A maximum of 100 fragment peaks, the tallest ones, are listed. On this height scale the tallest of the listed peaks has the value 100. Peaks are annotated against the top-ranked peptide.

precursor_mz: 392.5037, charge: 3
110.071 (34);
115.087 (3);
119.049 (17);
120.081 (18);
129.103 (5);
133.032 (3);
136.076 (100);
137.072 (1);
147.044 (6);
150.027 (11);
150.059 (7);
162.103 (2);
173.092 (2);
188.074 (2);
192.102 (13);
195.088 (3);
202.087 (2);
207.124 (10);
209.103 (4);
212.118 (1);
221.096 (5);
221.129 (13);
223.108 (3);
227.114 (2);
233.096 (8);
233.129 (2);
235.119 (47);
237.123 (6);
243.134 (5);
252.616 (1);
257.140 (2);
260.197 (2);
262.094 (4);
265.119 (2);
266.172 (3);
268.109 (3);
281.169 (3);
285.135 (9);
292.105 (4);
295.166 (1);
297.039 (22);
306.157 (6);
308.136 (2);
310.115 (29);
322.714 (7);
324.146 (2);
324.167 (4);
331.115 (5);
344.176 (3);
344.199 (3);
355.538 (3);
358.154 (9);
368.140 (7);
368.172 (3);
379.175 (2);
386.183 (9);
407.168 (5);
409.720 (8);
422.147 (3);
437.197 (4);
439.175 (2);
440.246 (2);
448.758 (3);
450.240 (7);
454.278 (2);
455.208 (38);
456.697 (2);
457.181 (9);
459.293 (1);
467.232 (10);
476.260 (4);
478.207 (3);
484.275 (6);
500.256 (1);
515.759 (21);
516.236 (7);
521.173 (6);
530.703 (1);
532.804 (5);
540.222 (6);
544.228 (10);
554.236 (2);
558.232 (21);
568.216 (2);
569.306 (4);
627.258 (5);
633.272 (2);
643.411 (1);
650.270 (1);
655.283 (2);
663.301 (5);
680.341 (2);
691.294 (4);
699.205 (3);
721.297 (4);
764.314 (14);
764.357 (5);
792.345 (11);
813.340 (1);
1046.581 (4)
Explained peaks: y1 +M 150.059 | y2 +A 221.096 | y3 +H 358.154 | y4 +P 455.208 | y6 +GD 627.258 | y7 +H 764.314 | b2 +YT 265.119 | b6 721.297 | b8^2 +PH 478.207 | y4-18 437.197 | a2 237.123 | int. PHA 306.157 | int. HGD 310.115 | int. TFH-18 368.172 | int. TFH 386.183 | int. HGDP 407.168 | int. FHGD 457.181 | immonium H 110.071 | immonium F 120.081 | immonium Y 136.076
Proposed sequence: YTFHGDPHAM
Confidence: high
Calculated mass: 1174.4866 Da | Precursor error: +2.3 ppm | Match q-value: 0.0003 | Observed mass: 1174.489 Da

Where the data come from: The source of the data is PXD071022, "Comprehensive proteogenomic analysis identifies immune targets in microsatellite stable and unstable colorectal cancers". Taxon: Homo sapiens. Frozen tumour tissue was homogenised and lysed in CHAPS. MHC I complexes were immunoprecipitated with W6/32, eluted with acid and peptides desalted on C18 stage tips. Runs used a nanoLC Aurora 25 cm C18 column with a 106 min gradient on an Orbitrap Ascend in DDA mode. Sample conditions: material: primary tumor tissue (large intestine); clinical group: colorectal adenocarcinoma; extract: HLA class I peptides (W6/32 immunoprecipitation). Enzyme: none (no digestion step). The instrument used was Orbitrap Ascend.